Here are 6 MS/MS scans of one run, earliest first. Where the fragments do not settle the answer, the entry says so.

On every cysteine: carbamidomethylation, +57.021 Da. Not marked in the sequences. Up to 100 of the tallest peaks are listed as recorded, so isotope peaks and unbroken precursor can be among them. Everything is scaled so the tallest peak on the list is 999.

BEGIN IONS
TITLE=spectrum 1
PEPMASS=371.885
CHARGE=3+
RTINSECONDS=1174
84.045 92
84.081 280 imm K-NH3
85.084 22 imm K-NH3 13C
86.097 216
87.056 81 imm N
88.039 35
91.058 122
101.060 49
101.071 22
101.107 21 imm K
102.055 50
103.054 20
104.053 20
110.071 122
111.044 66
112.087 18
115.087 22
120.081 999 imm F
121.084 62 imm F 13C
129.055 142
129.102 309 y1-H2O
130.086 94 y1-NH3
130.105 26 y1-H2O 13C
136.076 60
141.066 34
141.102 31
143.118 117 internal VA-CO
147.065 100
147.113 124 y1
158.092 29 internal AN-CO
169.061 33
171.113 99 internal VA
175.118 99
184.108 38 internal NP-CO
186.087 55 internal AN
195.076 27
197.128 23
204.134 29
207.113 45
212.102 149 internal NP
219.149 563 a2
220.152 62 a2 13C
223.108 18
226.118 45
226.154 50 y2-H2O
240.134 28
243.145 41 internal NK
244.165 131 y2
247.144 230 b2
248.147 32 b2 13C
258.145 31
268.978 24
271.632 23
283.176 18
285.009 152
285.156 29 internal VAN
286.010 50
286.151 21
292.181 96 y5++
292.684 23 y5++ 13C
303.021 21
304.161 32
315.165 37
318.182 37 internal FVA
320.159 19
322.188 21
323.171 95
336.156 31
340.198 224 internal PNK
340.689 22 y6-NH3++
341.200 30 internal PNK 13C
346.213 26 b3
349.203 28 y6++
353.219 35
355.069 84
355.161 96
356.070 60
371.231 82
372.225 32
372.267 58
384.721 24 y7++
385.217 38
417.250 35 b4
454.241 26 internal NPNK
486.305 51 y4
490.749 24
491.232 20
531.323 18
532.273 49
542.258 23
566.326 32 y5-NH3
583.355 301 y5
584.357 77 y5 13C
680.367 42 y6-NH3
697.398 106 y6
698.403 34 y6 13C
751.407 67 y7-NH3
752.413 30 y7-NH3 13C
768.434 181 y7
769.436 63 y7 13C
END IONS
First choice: VFVANPNKPK
Reliability: 0.99
Mods: none; Molecular formula: C52H84N14O13; Residues the ladder does not order: V1-F2, N7-K8

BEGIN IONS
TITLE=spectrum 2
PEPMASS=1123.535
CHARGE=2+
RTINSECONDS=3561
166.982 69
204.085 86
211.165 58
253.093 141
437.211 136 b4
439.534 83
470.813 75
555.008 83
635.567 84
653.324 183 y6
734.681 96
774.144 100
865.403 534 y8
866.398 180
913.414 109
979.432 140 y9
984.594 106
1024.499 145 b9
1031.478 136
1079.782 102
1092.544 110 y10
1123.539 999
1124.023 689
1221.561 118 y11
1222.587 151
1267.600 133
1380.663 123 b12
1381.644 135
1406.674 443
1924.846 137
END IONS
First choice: AIHDCDKAIELNPDSAQGYK at M+1
Reliability: 0.90
Mods: only the fixed ones; Molecular formula: C95H149N27O34S; Residues the ladder does not order: A1-D4, C5-I9, P13-D14, S15-K20

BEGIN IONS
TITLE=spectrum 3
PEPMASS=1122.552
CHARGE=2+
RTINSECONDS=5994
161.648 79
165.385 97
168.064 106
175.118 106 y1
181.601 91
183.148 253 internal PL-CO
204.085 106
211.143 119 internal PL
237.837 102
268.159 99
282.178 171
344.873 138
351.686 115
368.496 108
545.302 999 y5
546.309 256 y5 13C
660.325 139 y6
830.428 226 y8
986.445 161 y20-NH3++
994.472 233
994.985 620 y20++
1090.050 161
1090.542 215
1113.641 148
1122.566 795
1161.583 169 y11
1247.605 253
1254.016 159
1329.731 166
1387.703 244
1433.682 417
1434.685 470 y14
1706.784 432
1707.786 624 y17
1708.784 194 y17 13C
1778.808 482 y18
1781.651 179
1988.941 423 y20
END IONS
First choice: GVVPLAGTDGESTTQ[+0.9840]GLDGLAER
Reliability: 0.75

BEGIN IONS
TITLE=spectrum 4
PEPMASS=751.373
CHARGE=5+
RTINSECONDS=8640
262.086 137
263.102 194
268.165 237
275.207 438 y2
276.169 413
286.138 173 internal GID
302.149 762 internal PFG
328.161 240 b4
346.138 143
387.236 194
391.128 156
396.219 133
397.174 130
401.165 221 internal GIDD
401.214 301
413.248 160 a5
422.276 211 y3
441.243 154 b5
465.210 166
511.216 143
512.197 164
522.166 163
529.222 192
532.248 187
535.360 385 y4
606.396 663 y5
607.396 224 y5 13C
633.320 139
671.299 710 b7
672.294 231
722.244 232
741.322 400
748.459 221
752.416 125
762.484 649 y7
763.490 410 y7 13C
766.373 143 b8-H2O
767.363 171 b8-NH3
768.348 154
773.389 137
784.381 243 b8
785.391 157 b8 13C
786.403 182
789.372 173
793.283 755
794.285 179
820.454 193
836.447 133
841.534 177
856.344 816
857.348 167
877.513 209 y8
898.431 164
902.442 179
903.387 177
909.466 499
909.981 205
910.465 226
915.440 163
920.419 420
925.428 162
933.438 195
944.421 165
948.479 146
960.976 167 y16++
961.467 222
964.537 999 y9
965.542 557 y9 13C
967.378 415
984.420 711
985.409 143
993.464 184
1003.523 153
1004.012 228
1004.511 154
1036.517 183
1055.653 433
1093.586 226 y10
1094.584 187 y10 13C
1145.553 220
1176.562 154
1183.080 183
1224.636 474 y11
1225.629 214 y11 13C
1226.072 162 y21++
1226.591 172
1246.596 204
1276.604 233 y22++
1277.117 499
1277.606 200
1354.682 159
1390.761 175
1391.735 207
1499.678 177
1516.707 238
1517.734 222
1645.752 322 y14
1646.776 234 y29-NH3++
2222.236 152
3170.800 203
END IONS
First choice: AAQGIDDIPFGITSNTDIFKEYEMESDGVALFKK at M+3
Reliability: 0.80
Other possibilities: AAQGIDDIPFGITSN[+0.9840]TDIFKEYEMESDGVALFKK at M+2 (prob. 0.15)

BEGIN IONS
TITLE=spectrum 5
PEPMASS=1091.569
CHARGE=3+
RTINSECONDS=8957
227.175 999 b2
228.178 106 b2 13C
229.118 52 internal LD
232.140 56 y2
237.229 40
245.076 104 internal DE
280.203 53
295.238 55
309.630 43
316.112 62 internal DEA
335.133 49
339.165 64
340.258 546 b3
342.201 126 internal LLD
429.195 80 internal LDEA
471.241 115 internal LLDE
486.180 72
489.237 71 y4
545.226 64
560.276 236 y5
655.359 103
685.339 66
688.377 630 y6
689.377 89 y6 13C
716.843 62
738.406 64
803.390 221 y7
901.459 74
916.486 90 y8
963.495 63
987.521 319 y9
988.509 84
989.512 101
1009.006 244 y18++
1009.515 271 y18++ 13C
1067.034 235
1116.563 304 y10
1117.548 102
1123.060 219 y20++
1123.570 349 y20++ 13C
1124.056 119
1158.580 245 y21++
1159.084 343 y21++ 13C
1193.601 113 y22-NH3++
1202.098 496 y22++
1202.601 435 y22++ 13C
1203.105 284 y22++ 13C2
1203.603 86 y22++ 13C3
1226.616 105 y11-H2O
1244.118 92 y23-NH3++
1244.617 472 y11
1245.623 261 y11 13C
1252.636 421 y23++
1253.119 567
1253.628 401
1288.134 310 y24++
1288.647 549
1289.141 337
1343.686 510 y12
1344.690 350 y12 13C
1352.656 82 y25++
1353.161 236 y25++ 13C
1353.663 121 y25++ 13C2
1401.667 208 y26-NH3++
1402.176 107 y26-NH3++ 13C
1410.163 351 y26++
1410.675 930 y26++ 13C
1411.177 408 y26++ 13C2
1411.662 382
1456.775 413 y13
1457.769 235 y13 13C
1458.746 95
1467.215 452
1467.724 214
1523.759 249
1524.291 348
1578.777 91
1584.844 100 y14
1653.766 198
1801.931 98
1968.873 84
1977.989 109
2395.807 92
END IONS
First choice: ILLLDEATSALDSESEKLVQEALDKAQEGR at M+1
Reliability: 0.99
Mods: none; Molecular formula: C139H235N37O53; Residues the ladder does not order: L11-D12, S13-E16, Q27-E28, G29-R30

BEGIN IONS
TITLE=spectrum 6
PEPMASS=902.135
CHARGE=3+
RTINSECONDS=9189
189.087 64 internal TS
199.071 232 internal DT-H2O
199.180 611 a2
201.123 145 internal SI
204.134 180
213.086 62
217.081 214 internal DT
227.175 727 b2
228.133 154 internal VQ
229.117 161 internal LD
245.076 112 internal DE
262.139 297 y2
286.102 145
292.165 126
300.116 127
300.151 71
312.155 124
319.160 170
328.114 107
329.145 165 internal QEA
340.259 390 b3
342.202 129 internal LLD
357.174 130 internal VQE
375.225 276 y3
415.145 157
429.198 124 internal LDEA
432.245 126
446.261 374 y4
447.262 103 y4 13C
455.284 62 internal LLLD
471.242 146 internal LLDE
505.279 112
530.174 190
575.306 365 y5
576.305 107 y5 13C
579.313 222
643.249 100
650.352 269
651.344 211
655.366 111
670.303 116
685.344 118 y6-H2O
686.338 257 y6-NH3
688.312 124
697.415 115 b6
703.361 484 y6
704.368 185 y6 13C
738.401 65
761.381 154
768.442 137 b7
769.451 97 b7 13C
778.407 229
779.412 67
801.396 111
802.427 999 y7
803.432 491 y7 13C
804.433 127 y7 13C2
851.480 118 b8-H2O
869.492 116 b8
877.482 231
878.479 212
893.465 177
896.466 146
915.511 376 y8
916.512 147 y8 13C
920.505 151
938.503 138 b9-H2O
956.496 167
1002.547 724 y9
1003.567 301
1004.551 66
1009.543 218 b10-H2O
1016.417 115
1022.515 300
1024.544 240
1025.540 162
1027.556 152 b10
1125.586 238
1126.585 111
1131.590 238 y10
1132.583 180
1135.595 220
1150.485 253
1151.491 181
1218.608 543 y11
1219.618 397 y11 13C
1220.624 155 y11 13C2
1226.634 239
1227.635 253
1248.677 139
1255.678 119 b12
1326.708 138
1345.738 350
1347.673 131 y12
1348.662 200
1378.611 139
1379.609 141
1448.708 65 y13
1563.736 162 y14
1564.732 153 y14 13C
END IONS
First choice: ILLLDEATSALDTESESIVQEALDK at M+1
Reliability: 0.99
Mods: none; Molecular formula: C116H195N27O46; Residues the ladder does not order: L4-E6, S9-A10, D24-K25

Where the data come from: Derived from Mytilus edulis. Cleavage enzyme: trypsin. The measurements were made on Q Exactive.